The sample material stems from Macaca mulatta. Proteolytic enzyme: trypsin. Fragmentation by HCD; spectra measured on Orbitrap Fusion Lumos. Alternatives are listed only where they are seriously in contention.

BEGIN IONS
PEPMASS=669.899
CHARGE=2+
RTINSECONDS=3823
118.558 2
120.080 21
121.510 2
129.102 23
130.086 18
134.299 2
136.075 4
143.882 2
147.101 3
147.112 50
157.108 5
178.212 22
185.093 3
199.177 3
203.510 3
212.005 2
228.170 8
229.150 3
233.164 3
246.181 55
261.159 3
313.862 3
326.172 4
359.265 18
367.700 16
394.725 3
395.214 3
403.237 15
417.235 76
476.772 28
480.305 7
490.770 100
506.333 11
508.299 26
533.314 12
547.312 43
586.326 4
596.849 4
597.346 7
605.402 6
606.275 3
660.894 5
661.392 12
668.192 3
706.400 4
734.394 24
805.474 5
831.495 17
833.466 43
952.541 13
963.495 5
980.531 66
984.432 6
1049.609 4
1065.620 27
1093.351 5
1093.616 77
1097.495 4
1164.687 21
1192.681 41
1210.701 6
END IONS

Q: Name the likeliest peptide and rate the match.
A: RTHLPEVFLVK, high

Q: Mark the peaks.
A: 120.080 [imm F] | 129.102 [y1-18] | 130.086 [y1-17] | 147.112 [y1] | 228.170 [y2-18] | 233.164 [internal FL-28] | 246.181 [y2] | 261.159 [internal FL] | 326.172 [internal PEV] | 359.265 [y3] | 367.700 [b6^2+] | 395.214 [b3] | 417.235 [b7^2+] | 480.305 [a4] | 490.770 [b8^2+] | 506.333 [y4] | 508.299 [b4] | 547.312 [b9^2+] | 586.326 [internal PEVFL] | 596.849 [b10^2+] | 605.402 [y5] | 660.894 [p-18^2+] | 706.400 [a6] | 734.394 [b6] | 831.495 [y7] | 833.466 [b7] | 952.541 [a8] | 963.495 [b8-17] | 980.531 [b8] | 1065.620 [a9] | 1093.616 [b9] | 1164.687 [y10-18] | 1192.681 [b10]

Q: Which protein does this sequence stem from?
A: Vitamin D-binding protein (GC, F6WR51), residues 369 to 379.